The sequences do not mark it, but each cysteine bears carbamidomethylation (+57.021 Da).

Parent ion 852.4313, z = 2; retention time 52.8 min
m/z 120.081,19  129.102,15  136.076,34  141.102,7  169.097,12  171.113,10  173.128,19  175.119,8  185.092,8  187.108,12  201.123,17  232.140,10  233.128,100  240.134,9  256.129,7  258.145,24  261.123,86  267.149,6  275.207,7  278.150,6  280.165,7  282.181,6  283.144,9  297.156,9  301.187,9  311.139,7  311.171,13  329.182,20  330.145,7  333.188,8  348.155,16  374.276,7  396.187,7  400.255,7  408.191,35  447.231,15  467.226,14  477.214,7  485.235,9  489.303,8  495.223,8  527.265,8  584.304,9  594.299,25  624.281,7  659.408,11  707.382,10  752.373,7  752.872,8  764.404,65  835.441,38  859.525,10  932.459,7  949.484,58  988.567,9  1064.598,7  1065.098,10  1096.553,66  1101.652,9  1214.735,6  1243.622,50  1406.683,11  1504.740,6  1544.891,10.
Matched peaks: y1+ (175.12), y2+ (232.14), y3+ (333.19), y4+ (447.23), y5+ (594.30), y6+ (707.38), y7+ (764.40), y8+ (835.44), y9+ (949.48), y10+ (1096.55), y11+ (1243.62), y12+ (1406.68), y13++ (752.37), b2+ (201.12), y9-NH3+ (932.46), b3-H2O+ (280.17), a2+ (173.13), int GL (171.11), int SP (185.09), int PY-CO (233.13), int PY (261.12), int YF-CO (283.14), int YF (311.14), int SPY-H2O (330.15), int SPY (348.16), int PYF (408.19), int SPYF (495.22), F immonium (120.08), Y immonium (136.08), y13++ iso1 (752.87)
What it could be:
- ISPYFFNAGLFNTGR: 99%
Mods: none
Calculated monoisotopic mass: 1702.8467 Da
Error: +0.8 ppm
Explained intensity: 70%
Bond coverage: 13 of 14
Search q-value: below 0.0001
Protein: Orotate phosphoribosyltransferase (pyrE, B6EPQ7)
Species: Aliivibrio salmonicida
Looks chimeric with: VSLGAPASGTAVTSAALLESLGIDVKK (3+), giving b2+ (187.11), y2+ (275.21), y3+ (374.28), y4+ (489.30), y6+ (659.41), y8+ (859.53), y9+ (988.57), y10+ (1101.65), y11+ (1214.74), y15+ (1544.89)

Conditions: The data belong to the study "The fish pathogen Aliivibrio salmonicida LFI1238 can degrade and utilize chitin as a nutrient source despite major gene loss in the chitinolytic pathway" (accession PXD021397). Sample organism: Aliivibrio salmonicida LFI1238. Experimental condition: strain: LFI1238; medium: minimal medium with 1% beta-chitin as sole carbon source; time: mid-exponential phase. The peptides result from digestion with trypsin. Acquisition: HCD on Q Exactive.